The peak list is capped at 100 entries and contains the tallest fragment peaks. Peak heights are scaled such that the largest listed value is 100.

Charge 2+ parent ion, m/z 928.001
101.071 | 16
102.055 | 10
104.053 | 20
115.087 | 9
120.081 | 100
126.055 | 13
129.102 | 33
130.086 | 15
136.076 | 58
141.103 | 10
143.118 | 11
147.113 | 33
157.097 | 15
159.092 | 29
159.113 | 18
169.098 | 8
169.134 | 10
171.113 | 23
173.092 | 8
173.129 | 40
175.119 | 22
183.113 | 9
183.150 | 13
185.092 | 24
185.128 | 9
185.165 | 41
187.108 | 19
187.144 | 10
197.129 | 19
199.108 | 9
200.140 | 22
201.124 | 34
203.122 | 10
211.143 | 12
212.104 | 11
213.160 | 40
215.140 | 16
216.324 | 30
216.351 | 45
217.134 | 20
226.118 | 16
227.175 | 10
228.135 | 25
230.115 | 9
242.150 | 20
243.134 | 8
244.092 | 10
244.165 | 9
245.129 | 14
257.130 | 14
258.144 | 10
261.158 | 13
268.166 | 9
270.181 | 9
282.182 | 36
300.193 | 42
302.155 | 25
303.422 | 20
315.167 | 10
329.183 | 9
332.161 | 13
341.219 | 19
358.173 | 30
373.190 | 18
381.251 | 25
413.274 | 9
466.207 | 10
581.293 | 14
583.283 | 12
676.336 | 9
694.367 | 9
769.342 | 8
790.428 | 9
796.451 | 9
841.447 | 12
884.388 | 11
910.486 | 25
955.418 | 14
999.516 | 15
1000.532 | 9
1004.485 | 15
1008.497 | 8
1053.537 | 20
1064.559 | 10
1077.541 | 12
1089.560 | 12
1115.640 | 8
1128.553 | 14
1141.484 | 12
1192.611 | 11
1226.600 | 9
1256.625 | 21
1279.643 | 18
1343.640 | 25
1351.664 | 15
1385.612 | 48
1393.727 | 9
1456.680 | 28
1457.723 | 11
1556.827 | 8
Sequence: LVSVLSGAEASFLSSM[Oxidation]IK
Conf.: 99%
Elemental formula: C82H139N19O27S | Bonds covered: 10 of 17 | Peptide ends: one end was not made by the enzyme | Order not shown by the fragments: L1-V2, V4-L5, G7-A8, A10-S11, S14-I17
Fragment ions: 147.113 y1, 581.293 y5, 694.367 y6, 841.447 y7, 999.516 y9, 1128.553 y10, 1256.625 y12, 1343.640 y13, 213.160 b2, 300.193 b3, 129.102 y1-H2O, 130.086 y1-NH3, 910.486 y8-H2O, 1064.559 y10-CH4SO, 1192.611 y12-CH4SO, 1279.643 y13-CH4SO, 282.182 b3-H2O, 381.251 b4-H2O, 185.165 a2, 258.144 LSG internal, 329.183 LSGA internal, 102.055 imm. E, 104.053 imm. M, 120.081 imm. F

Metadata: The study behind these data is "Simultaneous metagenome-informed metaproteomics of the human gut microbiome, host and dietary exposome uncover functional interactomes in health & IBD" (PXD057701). The study's record names Homo sapiens and Mus musculus. Stool lysed in 5% SDS, S-trap tryptic digestion, Oasis HLB cleanup; nanoUPLC HSS T3 C18, 155 min gradient; Q Exactive HF-X data-dependent Top10 label-free acquisition. The proteins had been digested by trypsin. Fragmentation | HCD.